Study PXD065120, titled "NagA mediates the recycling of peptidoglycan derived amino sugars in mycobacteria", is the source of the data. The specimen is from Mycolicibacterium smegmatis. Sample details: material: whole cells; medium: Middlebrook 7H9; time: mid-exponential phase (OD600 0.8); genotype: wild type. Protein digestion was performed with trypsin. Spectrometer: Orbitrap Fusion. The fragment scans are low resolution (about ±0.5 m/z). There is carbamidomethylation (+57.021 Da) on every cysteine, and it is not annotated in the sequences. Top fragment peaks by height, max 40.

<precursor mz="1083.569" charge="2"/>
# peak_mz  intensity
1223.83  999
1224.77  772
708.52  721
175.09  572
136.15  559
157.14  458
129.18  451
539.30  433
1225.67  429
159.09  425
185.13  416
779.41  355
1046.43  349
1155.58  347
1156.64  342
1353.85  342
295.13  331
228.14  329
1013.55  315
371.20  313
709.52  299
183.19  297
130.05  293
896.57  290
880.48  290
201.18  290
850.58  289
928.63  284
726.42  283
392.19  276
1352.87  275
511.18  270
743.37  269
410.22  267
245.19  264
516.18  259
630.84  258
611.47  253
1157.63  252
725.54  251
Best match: M[Oxidation]FDEFKEPLYAAPPLLLR
ID confidence: very high
Modified residues: oxidation on M1
Intensity explained: 50%
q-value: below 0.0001
Taxon: Mycolicibacterium smegmatis
Observed mass: 2165.123 Da
Residues the ladder does not order: M1-F2, F5-K6, P8-L9, P14-L17
Annotation:
136.15  Imm-Y
157.14  y1-H2O
175.09  y1
295.13  b2
392.19  b3-H2O
410.22  b3
511.18  a4
539.30  b4
611.47  y5
708.52  y6
709.52  y6 iso1
779.41  y7
850.58  y8
1013.55  y9
1223.83  y11
1224.77  y11 iso1
1352.87  y12